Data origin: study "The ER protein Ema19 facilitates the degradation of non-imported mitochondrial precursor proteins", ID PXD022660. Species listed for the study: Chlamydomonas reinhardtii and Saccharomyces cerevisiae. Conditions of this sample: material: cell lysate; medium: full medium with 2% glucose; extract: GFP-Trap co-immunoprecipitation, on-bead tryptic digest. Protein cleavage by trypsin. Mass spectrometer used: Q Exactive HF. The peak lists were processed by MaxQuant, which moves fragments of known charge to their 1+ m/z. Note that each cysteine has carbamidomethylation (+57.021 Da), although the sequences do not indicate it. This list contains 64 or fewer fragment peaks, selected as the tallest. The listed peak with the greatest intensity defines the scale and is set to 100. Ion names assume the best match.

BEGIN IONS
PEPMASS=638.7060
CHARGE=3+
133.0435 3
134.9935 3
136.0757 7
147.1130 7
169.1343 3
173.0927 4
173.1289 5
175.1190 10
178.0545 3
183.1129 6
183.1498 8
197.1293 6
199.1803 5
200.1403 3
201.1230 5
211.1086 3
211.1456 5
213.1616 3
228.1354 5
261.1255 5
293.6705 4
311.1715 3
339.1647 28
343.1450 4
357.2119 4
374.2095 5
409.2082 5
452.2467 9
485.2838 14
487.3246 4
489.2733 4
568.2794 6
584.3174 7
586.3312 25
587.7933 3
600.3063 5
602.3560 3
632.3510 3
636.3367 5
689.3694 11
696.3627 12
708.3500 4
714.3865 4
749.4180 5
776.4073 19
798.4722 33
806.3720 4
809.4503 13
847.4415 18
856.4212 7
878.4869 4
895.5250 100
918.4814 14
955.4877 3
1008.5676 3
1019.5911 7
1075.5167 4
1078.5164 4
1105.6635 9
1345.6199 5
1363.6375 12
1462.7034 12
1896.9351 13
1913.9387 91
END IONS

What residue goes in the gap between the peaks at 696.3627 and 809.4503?
The match is leucine or isoleucine (L/I): gap 113.0876, residue mass 113.0841.

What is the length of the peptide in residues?
It has 17 residues.

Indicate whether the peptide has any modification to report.
None.

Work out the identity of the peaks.
ion	m/z
y1 +K	147.1130
y4 +LNI	487.3246
y5 +D	602.3560
y7 +PV	798.4722
y8 +P	895.5250
y10 +PL	1105.6635
b3 +IKD	357.2119
b6 +PNQ	696.3627
b7 +L	809.4503
b9 +PL	1019.5911
PPVD internal	409.2082
PPVDLN internal	636.3367

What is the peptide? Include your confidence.
IKDPNQLPLPPVDLNIK (high)